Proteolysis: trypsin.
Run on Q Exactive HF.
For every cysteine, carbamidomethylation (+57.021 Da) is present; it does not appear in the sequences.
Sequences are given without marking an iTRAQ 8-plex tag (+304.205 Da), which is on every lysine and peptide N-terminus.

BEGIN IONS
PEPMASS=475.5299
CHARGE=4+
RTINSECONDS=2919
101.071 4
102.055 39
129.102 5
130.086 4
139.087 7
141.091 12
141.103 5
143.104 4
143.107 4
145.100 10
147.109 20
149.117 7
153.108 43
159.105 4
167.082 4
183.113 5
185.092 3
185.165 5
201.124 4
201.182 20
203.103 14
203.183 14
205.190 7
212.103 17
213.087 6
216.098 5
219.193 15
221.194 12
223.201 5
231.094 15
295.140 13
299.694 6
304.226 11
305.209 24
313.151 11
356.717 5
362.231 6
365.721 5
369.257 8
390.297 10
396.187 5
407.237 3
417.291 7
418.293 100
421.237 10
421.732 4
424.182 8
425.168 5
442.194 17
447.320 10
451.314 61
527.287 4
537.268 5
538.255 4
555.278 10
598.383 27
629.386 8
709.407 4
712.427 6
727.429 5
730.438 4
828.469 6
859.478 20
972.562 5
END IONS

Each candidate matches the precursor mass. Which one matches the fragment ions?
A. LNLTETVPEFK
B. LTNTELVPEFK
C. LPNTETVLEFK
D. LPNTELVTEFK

It's D: LPNTELVTEFK.

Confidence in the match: 0.99
Annotated peaks: 102.055 is imm. E, 295.140 is internal PNT-H2O, 299.694 is y2(2+), 305.209 is tag ion, 313.151 is internal PNT, 390.297 is a1, 418.293 is b1, 451.314 is y1, 598.383 is y2, 629.386 is b3, 709.407 is y3-H2O, 712.427 is b4-H2O, 727.429 is y3, 730.438 is b4, 828.469 is y4, 859.478 is b5, 972.562 is b6